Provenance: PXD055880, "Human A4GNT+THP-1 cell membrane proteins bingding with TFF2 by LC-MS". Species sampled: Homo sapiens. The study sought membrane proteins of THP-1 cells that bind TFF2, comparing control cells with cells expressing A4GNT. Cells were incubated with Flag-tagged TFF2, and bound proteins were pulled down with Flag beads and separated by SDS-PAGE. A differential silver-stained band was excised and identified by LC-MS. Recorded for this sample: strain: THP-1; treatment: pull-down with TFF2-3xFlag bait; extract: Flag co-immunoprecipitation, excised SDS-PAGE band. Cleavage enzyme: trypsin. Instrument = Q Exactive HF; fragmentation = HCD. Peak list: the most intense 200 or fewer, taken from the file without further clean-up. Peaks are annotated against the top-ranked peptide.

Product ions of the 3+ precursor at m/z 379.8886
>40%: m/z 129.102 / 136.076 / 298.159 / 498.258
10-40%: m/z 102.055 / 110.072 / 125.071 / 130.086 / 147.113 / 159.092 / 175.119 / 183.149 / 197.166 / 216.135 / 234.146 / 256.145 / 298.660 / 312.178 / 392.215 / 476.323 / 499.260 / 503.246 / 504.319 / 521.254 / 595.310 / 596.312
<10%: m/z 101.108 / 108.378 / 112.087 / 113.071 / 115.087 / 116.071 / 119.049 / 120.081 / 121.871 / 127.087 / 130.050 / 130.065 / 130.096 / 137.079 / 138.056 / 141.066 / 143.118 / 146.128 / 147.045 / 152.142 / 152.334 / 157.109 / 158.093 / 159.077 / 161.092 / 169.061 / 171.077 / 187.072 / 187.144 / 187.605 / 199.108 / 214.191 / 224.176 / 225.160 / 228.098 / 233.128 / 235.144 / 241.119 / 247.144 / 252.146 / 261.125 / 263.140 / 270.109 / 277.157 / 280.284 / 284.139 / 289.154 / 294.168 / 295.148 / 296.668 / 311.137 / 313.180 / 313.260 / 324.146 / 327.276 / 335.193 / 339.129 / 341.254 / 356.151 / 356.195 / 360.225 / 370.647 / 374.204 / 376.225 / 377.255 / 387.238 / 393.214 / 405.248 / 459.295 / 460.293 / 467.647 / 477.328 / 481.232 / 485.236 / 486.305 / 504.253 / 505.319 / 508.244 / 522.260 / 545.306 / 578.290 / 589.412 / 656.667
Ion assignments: y1+ (147.113), y2+ (234.146), y3+ (335.193), y4+ (392.215), y5+ (521.254), b3+ (405.248), b4+ (504.319), y1-H2O+ (129.102), y1-NH3+ (130.086), y2-H2O+ (216.135), y4-H2O+ (374.204), y4-H2O++ (187.605), y5-H2O+ (503.246), b2-H2O+ (224.176), b2-NH3+ (225.160), b3-H2O+ (387.238), b4-H2O+ (486.305), a1+ (101.108), a2+ (214.191), a3+ (377.255), a4+ (476.323), int. IYV (376.225), imm. E (102.055), imm. Y (136.076), imm. Y M+1 (137.079), a4+ M+1 (477.328), y5-H2O+ M+1 (504.253), b4+ M+1 (505.319), y5+ M+1 (522.260)
Best match: KIYVIEGTSK
Assignment confidence: 99%
Modifications: none; Molecular formula: C52H88N12O16; Explained intensity: 41%; Bonds covered: 7 of 9; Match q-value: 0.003; Protein match: Integrin alpha-L (ITGAL, P20701); Protein positions: 330-339; Protein's organism: Homo sapiens; Order taken from the database: K1-Y3